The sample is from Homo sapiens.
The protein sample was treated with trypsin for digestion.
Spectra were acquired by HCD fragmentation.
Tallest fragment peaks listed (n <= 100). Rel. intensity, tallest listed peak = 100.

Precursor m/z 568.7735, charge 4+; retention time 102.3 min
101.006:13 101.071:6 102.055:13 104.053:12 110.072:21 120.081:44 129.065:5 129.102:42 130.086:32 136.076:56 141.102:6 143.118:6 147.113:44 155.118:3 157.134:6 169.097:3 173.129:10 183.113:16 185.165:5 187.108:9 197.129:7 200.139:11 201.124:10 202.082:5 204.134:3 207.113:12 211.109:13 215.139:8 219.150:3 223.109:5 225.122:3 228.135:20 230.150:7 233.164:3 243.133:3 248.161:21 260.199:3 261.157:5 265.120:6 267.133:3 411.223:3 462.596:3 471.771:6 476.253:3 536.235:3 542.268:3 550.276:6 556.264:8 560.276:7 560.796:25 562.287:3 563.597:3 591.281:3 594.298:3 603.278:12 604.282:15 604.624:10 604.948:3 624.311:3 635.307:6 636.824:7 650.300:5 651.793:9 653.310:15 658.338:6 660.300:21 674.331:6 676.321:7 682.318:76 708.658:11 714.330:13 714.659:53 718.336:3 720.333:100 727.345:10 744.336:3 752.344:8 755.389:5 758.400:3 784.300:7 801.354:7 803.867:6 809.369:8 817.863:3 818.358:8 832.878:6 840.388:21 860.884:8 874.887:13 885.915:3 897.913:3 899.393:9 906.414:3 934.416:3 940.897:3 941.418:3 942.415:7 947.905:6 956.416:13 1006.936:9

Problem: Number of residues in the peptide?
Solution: Number of residues: 19.

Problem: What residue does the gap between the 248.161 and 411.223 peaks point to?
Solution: The spacing comes out at 163.062. That corresponds to tyrosine (Y), residue mass 163.063.

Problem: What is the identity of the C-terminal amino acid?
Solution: Lysine, symbol K.

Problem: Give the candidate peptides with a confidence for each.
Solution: INSFELDRADRDPSNMYTK, probability 99%

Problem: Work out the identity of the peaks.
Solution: Imm-E (102.055) | Imm-M (104.053) | Imm-F (120.081) | y1-H2O+ (129.102) | y1-NH3+ (130.086) | Imm-Y (136.076) | y1+ (147.113) | a2+ (200.139) | internal-NS (202.082) | b2-NH3+ (211.109) | internal-EL-CO (215.139) | internal-EL-H2O (225.122) | b2+ (228.135) | y2-H2O+ (230.150) | internal-EL (243.133) | y2+ (248.161) | internal-YT (265.120) | y3+ (411.223) | y4+ (542.268) | y9++ (556.264) | b5+ (591.281) | y15+++ (604.282) | y16+++ (653.310) | y17+++ (682.318) | y12-H2O++ (718.336) | y18+++ (720.333) | y12++ (727.345) | y14-NH3++ (832.878) | y7+ (840.388)

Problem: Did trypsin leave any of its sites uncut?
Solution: 2, namely after R8 and R11.

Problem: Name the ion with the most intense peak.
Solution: That peak, m/z 720.333, is y18+++: the last 18 residues (NSFELDRADRDPSNMYTK), charge 3+.